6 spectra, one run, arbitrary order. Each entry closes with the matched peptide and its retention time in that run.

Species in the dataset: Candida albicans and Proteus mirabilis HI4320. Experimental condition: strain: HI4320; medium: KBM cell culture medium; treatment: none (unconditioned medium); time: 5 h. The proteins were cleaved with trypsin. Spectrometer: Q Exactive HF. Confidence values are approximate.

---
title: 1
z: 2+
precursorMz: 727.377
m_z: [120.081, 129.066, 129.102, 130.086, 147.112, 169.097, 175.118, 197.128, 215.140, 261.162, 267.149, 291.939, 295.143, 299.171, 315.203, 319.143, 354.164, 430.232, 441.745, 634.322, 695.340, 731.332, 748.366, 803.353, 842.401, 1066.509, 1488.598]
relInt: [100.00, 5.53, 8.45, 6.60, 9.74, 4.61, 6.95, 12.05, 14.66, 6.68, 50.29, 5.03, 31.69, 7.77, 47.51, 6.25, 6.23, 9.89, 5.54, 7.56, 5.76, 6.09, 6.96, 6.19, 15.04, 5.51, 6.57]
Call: FFLANLNGFDPAK (0.99)
Assigned peaks: immonium F 120.08, y1-H2O 129.10, y1-NH3 130.09, y1 147.11, PA internal 169.10, FL internal 261.16, a2 267.15, b2 295.14, LAN internal 299.17, y3 315.20, NGF internal 319.14, y4 430.23, y6 634.32, y7-NH3 731.33, y7 748.37
tR = 146.8 min

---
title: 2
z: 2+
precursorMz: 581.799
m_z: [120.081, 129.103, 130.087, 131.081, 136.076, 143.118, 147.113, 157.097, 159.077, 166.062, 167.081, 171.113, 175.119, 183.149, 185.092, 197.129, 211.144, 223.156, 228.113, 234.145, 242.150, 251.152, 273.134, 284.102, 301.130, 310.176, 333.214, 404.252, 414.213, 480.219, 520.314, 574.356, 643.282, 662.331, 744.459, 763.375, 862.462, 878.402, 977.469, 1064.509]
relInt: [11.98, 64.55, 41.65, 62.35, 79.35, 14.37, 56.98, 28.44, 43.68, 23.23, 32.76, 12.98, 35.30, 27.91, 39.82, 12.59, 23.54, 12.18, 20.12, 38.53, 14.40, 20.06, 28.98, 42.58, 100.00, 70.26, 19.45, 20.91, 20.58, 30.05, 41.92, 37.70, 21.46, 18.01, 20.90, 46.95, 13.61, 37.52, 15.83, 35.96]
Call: YHLNDPIYK (0.99)
Assigned peaks: y1-H2O 129.10, y1-NH3 130.09, immonium Y 136.08, y1 147.11, a2 273.13, b2 301.13, y2 310.18, b3 414.21, HLND internal 480.22, y4 520.31, b5 643.28, y7 862.46
Further peaks fit a co-eluting peptide: SATGTGIGLAVSK (2+, m/z 581.33): b2 159.08, y2 234.15, y3 333.21, y4 404.25, y6 574.36, y8 744.46
tR = 42.9 min

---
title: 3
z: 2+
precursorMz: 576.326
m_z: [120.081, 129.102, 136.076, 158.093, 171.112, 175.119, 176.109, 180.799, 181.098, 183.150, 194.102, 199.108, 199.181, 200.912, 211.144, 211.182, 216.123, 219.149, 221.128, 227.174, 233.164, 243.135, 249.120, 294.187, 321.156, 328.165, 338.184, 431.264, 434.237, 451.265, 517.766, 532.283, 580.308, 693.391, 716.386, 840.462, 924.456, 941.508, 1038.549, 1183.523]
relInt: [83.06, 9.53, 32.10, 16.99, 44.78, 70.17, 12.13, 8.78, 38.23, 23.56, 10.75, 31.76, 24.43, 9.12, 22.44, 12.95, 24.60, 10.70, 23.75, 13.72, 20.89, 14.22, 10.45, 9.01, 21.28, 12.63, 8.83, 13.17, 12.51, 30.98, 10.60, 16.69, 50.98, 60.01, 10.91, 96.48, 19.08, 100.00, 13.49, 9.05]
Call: LPTFIELYR (0.99)
Assigned peaks: immonium F 120.08, immonium Y 136.08, y1-NH3 158.09, PT-CO internal 171.11, y1 175.12, PT-H2O internal 181.10, a2 183.15, PT internal 199.11, b2 211.14, IE internal 243.14, y2-NH3 321.16, y2 338.18, y3-NH3 434.24, y3 451.27, y4 580.31, y5 693.39, y6 840.46, y7 941.51
tR = 134.8 min

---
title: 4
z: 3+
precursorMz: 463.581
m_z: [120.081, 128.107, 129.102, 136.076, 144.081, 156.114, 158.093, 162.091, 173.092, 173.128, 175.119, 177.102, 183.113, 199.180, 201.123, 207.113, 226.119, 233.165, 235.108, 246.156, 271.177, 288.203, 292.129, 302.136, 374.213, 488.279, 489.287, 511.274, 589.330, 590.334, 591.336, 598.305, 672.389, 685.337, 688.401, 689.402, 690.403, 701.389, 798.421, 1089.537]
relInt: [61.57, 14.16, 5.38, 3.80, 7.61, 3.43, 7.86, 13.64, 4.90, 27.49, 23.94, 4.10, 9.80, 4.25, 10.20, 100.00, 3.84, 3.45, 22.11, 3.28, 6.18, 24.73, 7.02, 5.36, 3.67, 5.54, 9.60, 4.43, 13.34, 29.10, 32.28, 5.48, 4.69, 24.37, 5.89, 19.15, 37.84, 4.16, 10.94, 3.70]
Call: VTVSGFISSHQAR (0.99)
Assigned peaks: immonium F 120.08, y1-NH3 158.09, a2 173.13, y1 175.12, b2-H2O 183.11, b2 201.12, y2 246.16, SGF internal 292.13, y3 374.21, y4 511.27, y5 598.31, y6 685.34, y7 798.42, y10 1089.54
tR = 47.4 min

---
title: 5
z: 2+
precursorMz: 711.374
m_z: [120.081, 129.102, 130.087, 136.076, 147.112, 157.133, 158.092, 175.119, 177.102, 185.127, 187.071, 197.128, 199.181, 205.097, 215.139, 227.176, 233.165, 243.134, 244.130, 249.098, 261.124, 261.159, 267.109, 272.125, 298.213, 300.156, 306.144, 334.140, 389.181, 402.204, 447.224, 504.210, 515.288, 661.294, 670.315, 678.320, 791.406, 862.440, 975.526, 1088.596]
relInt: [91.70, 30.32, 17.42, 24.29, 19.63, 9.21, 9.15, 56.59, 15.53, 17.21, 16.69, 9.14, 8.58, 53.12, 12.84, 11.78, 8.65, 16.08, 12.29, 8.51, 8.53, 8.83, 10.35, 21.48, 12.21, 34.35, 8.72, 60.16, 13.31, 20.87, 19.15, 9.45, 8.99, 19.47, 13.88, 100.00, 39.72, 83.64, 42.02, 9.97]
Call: FGELLALPYQDR (0.99)
Assigned peaks: immonium F 120.08, immonium Y 136.08, LA-CO internal 157.13, y1-NH3 158.09, y1 175.12, a2 177.10, LA internal 185.13, GE internal 187.07, LL-CO internal 199.18, b2 205.10, EL-CO internal 215.14, LL internal 227.18, EL internal 243.13, PY internal 261.12, LLA internal 298.21, GEL internal 300.16, a3 306.14, b3 334.14, PYQ internal 389.18, b4 447.22, PYQD internal 504.21, y5-NH3 661.29, y5 678.32, y6 791.41, y7 862.44, y8 975.53
tR = 133.8 min

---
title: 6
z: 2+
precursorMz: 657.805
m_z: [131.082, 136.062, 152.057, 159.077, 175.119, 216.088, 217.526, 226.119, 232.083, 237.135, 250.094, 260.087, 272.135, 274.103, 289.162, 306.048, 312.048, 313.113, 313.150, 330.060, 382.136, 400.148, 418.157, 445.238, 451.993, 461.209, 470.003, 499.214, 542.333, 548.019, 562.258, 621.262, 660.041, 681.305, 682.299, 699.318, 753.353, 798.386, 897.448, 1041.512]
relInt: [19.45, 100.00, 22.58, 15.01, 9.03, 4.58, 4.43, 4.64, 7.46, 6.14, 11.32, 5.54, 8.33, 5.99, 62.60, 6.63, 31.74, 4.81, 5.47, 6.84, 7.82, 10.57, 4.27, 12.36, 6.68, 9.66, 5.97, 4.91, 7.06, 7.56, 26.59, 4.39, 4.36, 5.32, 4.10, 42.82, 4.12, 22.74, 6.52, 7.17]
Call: SADGSVVHTGDNR (0.99)
Assigned peaks: a2 131.08, b2 159.08, y1 175.12, VH internal 237.14, DGS internal 260.09, y2-NH3 272.14, b3 274.10, y2 289.16, b4-H2O 313.11, b5-H2O 400.15, b5 418.16, y4 461.21, b6-H2O 499.21, y5 562.26, y6-H2O 681.31, y6 699.32, b8 753.35, y7 798.39, y8 897.45, y10 1041.51
tR = 16.0 min